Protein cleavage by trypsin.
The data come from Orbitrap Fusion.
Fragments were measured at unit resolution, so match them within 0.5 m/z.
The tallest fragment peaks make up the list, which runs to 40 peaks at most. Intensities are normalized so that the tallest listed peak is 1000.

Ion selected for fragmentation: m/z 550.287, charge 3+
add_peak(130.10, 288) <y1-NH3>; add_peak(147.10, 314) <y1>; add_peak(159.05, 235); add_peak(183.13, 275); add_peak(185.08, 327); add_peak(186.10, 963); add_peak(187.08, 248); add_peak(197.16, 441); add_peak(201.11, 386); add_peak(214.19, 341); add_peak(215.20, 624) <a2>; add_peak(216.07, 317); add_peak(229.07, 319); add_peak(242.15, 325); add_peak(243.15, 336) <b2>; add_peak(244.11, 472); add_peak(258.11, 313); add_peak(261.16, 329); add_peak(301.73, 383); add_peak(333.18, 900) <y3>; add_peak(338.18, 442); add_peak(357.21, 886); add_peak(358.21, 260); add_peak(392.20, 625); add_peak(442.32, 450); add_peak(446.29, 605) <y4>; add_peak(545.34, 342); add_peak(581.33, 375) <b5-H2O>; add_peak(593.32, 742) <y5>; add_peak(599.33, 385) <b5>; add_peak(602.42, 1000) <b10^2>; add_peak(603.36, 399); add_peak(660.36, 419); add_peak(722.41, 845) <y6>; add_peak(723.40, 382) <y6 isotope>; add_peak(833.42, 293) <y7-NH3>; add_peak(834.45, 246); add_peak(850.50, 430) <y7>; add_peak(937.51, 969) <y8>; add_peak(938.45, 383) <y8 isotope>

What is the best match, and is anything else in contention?
EILQDISQEFLGEK
Confidence: 99%

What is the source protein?
Glucose-1-phosphate thymidyltransferase (Nmar_0124, A9A1Q3), residues 233 to 246.